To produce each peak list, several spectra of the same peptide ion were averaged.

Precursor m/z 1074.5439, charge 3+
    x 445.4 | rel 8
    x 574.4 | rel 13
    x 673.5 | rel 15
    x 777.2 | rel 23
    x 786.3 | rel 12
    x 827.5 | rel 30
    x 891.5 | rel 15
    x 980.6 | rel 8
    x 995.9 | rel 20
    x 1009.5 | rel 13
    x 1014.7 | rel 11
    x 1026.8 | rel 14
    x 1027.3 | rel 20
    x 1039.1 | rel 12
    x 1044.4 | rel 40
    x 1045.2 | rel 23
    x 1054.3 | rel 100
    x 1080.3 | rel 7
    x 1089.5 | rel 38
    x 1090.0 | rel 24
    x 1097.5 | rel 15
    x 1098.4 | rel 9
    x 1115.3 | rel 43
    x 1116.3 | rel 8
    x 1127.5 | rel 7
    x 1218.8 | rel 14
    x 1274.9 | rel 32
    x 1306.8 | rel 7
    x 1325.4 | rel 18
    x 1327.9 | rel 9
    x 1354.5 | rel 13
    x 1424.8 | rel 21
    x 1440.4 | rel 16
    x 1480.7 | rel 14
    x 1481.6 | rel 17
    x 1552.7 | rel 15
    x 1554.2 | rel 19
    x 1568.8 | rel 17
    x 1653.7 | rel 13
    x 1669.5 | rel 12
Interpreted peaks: y4 445.4, y5 574.4, y6 673.5, y7 786.3, y9 1014.7, y10 1127.5, y12 1327.9, y14 1552.7, y14++ 777.2, y15 1653.7, y15++ 827.5, y16++ 891.5, y19++ 1054.3, y20++ 1089.5, y25++ 1325.4, b12 1044.4, b13 1115.3, b16 1440.4, b17 1568.8, b18 1669.5, b25++ 1218.8, b26++ 1274.9, b29++ 1424.8, b30++ 1481.6, y20-H2O++ 1080.3, b12-NH3 1027.3, b13-H2O 1097.5, b22-H2O++ 1039.1, b13 isotope 1116.3
Peptide candidates:
- SSAGNVGDEGGIAPDLQTPQEALDLIVEAINK	fairly confident
Molecular formula: C137H225N37O52
Calculated monoisotopic mass: 3220.6099 Da
Explained intensity: 79%
Source protein: Enolase 1-1 (eno101, P40370)
Species: Schizosaccharomyces pombe

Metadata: The biological source of the sample is Schizosaccharomyces pombe. These are CID spectra. Fragment masses are of low resolution, good to about 0.5 m/z.